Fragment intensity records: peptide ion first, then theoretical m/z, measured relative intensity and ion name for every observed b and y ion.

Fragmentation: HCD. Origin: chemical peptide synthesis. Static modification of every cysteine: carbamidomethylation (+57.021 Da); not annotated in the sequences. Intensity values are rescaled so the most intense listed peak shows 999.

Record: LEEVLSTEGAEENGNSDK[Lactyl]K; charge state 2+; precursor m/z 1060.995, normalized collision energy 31
147.113:112 [y1]; 243.134:636 [b2]; 347.229:271 [y2];
372.177:999 [b3]; 462.256:84 [y3]; 471.245:739 [b4];
549.288:86 [y4]; 584.329:149 [b5]; 663.331:100 [y5];
671.361:82 [b6]; 720.352:226 [y6]; 725.818:9 [y13++];
772.409:11 [b7]; 825.876:12 [y15++]; 834.395:260 [y7];
875.411:20 [y16++]; 901.451:60 [b8]; 963.438:235 [y8];
1092.480:165 [y9]; 1163.517:212 [y10]; 1220.539:464 [y11];
1287.595:40 [b12]; 1349.582:201 [y12]; 1450.629:364 [y13];
1537.661:436 [y14]; 1650.745:72 [y15]; 1749.814:31 [y16]

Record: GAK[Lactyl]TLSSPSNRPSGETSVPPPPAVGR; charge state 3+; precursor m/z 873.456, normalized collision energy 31
129.066:51 [b2]; 175.119:175 [y1]; 232.140:23 [y2];
272.160:61 [b5++]; 298.679:90 [y6++]; 329.182:406 [b3];
347.206:238 [y7++]; 395.732:391 [y8++]; 402.246:37 [y4];
430.230:105 [b4]; 499.299:19 [y5]; 539.306:2 [y11++];
543.314:56 [b5]; 586.307:11 [b11++]; 596.352:118 [y6];
630.346:25 [b6]; 675.854:20 [y14++]; 693.404:126 [y7];
717.378:18 [b7]; 790.457:999 [y8]; 821.905:34 [b16++];
859.453:76 [y17++]; 889.525:71 [y9]; 901.463:12 [b9];
902.969:4 [y18++]; 951.495:137 [y19++]; 963.482:16 [b19++];
976.557:60 [y10]; 995.011:85 [y20++]; 1038.527:109 [y21++];
1077.605:12 [y11]; 1095.069:92 [y22++]; 1109.061:15 [b22++];
1144.579:4 [b23++]; 1145.593:37 [y23++]; 1717.898:6 [y17];
1828.904:29 [b18]

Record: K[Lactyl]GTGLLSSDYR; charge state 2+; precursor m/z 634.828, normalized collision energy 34
175.119:219 [y1]; 258.145:297 [b2]; 338.182:999 [y2];
359.193:238 [b3]; 416.214:71 [b4]; 453.209:43 [y3];
529.298:57 [b5]; 540.241:98 [y4]; 627.273:531 [y5];
740.357:595 [y6]; 853.441:200 [y7]; 910.463:502 [y8];
1011.511:445 [y9]; 1068.532:492 [y10]

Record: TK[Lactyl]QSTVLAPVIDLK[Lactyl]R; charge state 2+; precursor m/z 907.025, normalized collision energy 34
175.119:254 [y1]; 302.171:475 [b2]; 375.235:38 [y2];
430.230:258 [b3]; 488.319:264 [y3]; 517.262:30 [b4];
549.314:706 [b10++]; 603.346:64 [y4]; 618.309:21 [b5];
716.430:67 [y5]; 717.378:34 [b6]; 815.499:20 [y6];
912.551:999 [y7]; 983.588:644 [y8]; 1096.672:844 [y9];
1195.741:334 [y10]; 1296.789:234 [y11]; 1383.821:410 [y12];
1511.879:235 [y13]